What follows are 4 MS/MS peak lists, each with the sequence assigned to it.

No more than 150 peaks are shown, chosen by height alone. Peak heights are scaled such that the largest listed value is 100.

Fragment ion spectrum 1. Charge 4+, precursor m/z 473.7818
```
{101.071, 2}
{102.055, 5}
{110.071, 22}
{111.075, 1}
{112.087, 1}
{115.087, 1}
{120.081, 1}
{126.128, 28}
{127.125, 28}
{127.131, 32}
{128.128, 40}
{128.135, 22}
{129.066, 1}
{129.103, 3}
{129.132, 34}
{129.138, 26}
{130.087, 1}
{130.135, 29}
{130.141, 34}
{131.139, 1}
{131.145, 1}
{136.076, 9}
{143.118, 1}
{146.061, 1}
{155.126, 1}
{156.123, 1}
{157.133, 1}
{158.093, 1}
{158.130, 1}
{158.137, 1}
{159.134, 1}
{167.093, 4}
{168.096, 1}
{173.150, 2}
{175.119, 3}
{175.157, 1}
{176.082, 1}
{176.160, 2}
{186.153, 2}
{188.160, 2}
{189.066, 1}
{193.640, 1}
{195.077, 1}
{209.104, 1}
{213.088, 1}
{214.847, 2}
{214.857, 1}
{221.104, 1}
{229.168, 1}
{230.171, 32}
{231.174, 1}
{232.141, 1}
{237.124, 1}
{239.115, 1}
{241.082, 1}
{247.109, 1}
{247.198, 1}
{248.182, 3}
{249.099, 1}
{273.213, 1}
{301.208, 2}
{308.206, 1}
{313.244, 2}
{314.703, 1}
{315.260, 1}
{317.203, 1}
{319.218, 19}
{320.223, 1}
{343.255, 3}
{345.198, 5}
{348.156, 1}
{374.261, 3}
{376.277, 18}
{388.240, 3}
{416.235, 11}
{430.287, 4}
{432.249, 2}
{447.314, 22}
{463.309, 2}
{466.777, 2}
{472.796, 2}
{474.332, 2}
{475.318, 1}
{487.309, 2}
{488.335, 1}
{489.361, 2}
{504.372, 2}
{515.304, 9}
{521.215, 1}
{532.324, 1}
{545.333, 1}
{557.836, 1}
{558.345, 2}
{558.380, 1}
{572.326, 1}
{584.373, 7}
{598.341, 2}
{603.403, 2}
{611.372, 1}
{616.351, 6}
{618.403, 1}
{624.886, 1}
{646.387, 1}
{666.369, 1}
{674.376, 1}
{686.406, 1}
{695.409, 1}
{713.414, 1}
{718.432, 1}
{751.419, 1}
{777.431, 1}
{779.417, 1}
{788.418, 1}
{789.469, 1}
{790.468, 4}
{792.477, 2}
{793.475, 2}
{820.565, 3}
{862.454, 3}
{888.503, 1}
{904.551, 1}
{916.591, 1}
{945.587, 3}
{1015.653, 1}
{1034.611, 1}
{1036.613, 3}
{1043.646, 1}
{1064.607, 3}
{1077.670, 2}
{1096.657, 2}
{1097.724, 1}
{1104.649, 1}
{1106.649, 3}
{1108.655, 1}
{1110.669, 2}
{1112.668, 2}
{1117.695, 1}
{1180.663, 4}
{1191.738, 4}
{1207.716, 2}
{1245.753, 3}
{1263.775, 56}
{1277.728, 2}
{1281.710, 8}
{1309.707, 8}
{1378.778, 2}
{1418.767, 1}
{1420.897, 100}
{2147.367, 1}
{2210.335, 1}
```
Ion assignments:
101.071	imm. Q
102.055	imm. E
126.128	tag reporter
127.125	tag reporter
127.131	tag reporter
128.128	tag reporter
128.135	tag reporter
129.132	tag reporter
129.138	tag reporter
130.135	tag reporter
130.141	tag reporter
131.139	tag reporter
131.145	tag reporter
230.171	whole tag
231.174	whole tag isotope
315.260	a1
343.255	b1
376.277	y1
430.287	b2
463.309	y2
558.345	b3
686.406	b4
820.565	y3
1077.670	y5
Candidate sequences:
#1 (+229.16)-LSQQEEQK(+229.16)SK(+229.16): good, 90%
Organism: Homo sapiens; Measured neutral mass: 1891.098 Da; Stretches of unproven order: E6-Q7

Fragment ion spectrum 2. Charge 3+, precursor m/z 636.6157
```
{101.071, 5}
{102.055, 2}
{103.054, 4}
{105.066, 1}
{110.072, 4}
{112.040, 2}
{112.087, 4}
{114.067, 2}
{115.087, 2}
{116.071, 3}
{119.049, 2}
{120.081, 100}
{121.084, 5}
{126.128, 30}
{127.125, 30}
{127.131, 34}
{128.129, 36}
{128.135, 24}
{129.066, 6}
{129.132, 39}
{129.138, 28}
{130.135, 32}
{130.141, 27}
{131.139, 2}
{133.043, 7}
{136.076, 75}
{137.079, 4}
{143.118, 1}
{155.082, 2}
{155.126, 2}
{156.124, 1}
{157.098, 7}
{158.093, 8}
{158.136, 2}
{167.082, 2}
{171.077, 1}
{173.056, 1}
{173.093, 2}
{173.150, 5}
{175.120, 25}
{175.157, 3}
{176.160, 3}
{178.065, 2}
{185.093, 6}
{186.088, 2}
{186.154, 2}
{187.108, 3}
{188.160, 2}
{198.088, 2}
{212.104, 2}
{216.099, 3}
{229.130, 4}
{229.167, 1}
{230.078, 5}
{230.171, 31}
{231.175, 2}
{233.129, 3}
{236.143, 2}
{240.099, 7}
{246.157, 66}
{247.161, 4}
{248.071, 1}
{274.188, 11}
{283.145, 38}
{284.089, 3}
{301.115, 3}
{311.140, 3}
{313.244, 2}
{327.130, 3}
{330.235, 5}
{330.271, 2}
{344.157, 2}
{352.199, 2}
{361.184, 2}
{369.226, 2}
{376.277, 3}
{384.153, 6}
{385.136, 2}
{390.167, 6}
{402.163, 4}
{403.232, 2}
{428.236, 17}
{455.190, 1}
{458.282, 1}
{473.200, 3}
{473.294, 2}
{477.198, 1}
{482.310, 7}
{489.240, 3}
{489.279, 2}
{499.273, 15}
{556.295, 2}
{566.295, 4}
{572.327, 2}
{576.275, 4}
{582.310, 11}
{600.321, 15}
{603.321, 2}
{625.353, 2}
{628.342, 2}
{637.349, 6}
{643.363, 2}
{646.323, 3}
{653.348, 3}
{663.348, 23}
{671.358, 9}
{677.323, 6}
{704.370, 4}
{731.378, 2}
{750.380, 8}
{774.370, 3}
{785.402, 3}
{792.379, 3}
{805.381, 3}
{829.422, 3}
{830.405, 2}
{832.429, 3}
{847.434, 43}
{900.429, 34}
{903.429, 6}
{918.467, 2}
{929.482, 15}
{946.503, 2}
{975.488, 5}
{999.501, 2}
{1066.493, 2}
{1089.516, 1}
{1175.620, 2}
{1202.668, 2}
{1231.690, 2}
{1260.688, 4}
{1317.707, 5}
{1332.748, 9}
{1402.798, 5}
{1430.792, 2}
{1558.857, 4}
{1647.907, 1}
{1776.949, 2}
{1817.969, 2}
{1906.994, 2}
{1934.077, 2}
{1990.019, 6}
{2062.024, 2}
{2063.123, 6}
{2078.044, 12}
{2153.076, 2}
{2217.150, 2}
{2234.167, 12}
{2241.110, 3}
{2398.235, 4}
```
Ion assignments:
101.071	imm. Q
102.055	a1
112.087	imm. R-NH3
126.128	tag reporter
127.125	tag reporter
127.131	tag reporter
128.129	tag reporter
128.135	tag reporter
129.132	tag reporter
129.138	tag reporter
130.135	tag reporter
130.141	tag reporter
131.139	tag reporter
133.043	imm. C(cam)
158.093	y1-NH3
175.120	y1
240.099	b2-H2O
327.130	b3-H2O
384.153	b4-H2O
385.136	b4-NH3
402.163	b4
455.190	b5-H2O
473.200	b5
489.279	y5
603.321	y6
704.370	y7
832.429	y9
929.482	y10
1089.516	y11
Candidate sequences:
#1 (+42.01)-SQSGAVSC(+57.02)C(+57.02)PGATNGSLGR: good, 90%
Organism: Homo sapiens; Measured neutral mass: 1906.825 Da; Stretches of unproven order: S1-G4, V6-C8, G11-A12, G15-G18

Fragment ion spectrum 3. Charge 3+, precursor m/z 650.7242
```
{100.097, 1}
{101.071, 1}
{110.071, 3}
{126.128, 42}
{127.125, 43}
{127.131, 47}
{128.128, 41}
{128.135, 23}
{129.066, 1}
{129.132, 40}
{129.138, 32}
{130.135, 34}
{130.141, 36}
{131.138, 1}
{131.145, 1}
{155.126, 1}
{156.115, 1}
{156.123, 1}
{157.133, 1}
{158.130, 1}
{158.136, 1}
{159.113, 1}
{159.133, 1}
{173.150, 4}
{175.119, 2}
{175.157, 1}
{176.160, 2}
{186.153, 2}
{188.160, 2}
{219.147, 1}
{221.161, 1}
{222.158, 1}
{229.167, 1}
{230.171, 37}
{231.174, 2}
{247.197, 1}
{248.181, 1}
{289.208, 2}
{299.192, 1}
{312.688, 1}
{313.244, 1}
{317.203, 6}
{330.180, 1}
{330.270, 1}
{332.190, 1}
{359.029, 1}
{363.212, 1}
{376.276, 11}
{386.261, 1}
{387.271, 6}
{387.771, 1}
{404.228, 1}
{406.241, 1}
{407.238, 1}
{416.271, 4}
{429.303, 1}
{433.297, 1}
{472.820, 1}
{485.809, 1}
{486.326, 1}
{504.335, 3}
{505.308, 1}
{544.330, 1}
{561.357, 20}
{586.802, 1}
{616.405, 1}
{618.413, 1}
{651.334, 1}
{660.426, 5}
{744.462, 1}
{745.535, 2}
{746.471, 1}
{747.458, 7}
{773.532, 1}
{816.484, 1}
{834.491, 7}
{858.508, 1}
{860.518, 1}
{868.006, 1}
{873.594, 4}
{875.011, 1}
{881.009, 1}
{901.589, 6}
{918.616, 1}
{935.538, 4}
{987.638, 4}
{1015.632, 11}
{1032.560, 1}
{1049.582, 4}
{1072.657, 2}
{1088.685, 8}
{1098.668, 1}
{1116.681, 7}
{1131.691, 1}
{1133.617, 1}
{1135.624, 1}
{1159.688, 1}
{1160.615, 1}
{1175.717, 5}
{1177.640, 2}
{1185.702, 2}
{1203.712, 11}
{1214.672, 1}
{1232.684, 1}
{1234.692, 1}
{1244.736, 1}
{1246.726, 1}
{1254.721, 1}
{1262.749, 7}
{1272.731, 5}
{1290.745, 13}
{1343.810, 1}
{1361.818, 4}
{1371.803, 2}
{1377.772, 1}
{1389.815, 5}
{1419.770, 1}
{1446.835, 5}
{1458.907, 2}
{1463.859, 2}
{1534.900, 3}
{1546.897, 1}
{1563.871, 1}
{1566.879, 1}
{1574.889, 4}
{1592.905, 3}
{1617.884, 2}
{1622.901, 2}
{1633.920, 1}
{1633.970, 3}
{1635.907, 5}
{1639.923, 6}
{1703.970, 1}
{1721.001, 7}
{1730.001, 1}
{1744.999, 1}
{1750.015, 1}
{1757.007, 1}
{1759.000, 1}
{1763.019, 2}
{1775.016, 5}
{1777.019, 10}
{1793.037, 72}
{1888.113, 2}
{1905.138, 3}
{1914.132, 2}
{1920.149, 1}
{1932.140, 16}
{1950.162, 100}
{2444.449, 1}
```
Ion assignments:
101.071	imm. Q
126.128	tag reporter
127.125	tag reporter
127.131	tag reporter
128.128	tag reporter
128.135	tag reporter
129.132	tag reporter
129.138	tag reporter
130.135	tag reporter
130.141	tag reporter
131.138	tag reporter
131.145	tag reporter
230.171	whole tag
231.174	whole tag isotope
289.208	a1
317.203	b1
376.276	y1
387.271	b3^2+
387.771	b3^2+ isotope
416.271	b2
486.326	y2-H2O
504.335	y2
544.330	y3-NH3
561.357	y3
660.426	y4
745.535	a3
747.458	y5
773.532	b3
816.484	y6-H2O
834.491	y6
873.594	a4
901.589	b4
935.538	y7
987.638	a5
1015.632	b5
1032.560	y8-NH3
1049.582	y8
1088.685	a6
1098.668	b6-H2O
1116.681	b6
1160.615	y9-NH3
1175.717	a7
1177.640	y9
1185.702	b7-H2O
1203.712	b7
1262.749	a8
1272.731	b8-H2O
1290.745	b8
1361.818	a9
1371.803	b9-H2O
1389.815	b9
1446.835	b10
1534.900	y10
1546.897	a11
1574.889	b11
1633.970	y11
1950.162	precursor
Candidate sequences:
#1 (+229.16)-SVK(+229.16)QNTSSVGQK(+229.16): firm, 99%
Organism: Homo sapiens; Measured neutral mass: 1949.151 Da; Stretches of unproven order: none

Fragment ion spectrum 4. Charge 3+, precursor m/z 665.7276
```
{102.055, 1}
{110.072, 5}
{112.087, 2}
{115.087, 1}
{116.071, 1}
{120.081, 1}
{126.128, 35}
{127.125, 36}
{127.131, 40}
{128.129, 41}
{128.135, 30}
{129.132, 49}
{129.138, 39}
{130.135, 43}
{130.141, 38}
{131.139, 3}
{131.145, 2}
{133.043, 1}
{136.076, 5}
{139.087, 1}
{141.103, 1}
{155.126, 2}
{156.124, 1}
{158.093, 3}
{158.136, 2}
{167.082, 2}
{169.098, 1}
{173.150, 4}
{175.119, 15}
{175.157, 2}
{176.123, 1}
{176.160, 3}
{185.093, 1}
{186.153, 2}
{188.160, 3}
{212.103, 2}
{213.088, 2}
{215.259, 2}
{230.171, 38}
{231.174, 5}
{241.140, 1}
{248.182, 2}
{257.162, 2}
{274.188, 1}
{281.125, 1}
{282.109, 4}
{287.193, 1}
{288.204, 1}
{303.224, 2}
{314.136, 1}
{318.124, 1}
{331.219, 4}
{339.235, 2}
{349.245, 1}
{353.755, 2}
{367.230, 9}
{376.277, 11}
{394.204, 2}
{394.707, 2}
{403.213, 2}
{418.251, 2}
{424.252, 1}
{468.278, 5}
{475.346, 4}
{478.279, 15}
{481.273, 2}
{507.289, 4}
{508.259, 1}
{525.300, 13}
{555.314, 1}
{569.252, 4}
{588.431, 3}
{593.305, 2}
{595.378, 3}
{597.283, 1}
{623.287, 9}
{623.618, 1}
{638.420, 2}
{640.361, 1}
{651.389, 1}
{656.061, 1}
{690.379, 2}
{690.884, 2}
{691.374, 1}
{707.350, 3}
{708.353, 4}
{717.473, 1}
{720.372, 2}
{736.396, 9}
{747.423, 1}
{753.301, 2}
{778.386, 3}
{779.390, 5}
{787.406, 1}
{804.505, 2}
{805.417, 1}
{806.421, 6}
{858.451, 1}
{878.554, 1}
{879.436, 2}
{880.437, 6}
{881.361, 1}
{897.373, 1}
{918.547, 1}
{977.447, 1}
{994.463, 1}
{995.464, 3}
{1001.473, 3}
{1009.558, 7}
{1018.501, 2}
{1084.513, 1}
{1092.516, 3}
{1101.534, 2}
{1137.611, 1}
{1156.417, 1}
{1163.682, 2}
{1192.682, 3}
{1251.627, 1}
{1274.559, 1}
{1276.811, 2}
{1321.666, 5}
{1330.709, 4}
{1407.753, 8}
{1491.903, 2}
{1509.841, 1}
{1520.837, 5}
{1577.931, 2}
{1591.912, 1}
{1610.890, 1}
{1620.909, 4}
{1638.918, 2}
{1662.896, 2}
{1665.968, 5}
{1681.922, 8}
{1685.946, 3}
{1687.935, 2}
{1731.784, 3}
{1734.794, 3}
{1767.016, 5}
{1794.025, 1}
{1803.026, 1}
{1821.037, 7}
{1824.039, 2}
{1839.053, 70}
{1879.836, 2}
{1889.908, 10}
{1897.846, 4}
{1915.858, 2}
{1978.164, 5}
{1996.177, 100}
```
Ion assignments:
102.055	imm. E
126.128	tag reporter
127.125	tag reporter
127.131	tag reporter
128.129	tag reporter
128.135	tag reporter
129.132	tag reporter
129.138	tag reporter
130.135	tag reporter
130.141	tag reporter
131.139	tag reporter
131.145	tag reporter
230.171	whole tag
231.174	whole tag isotope
303.224	a1
331.219	b1
376.277	y1
418.251	b2
475.346	y2
588.431	y3
717.473	y4
720.372	b5
804.505	y5
1407.753	b10
1520.837	b11
1577.931	y11
Candidate sequences:
#1 (+229.16)-TSSSQGGK(+229.16)SELVK(+229.16): good, 90%
Organism: Homo sapiens; Measured neutral mass: 1994.161 Da; Stretches of unproven order: S3-Q5, G6-K8

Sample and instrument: Species sampled: Homo sapiens. Enzyme: trypsin. Spectra from Q Exactive HF-X. Processing: isotope clusters collapsed and converted to charge 1; other peaks left as measured.